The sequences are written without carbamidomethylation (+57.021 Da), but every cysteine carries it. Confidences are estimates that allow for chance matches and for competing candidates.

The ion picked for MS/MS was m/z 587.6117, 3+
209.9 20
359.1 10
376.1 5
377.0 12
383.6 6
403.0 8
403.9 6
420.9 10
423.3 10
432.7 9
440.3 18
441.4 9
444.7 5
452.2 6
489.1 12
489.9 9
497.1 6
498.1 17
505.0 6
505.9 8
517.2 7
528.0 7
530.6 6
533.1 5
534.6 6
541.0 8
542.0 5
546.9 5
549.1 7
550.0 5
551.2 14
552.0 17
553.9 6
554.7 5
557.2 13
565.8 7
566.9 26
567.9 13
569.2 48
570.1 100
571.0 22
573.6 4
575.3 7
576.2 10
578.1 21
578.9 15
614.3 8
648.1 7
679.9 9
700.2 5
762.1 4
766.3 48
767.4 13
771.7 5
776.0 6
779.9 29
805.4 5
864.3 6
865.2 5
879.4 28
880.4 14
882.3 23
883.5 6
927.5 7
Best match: AMSIMNSFIN[Deamidated]DIFEK
Reliability: 0.95
Also possible: none in contention
PTMs: deamidation on N10; Chemical formula: C78H121N17O25S2; Matched intensity: 33%; Backbone bonds with an ion: 7 of 14; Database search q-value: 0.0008; Neutral mass: 1759.813 Da
Ion assignments: 766.3 (y6+), 779.9 (y13++), 879.4 (y7+), 882.3 (b8+), 440.3 (y7++), 498.1 (b9++), 880.4 (y7+ isotope), 557.2 (y9++), 767.4 (y6+ isotope), 423.3 (y3+), 432.7 (b8-H2O++), 679.9 (y11++), 614.3 (y10++), 403.0 (b4+), 648.1 (b6+), 864.3 (b8-H2O+), 883.5 (b8+ isotope)

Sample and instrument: Proteins were digested with trypsin. Spectra were acquired by CID fragmentation. Low-resolution MS/MS; allow 0.5 m/z on fragment masses.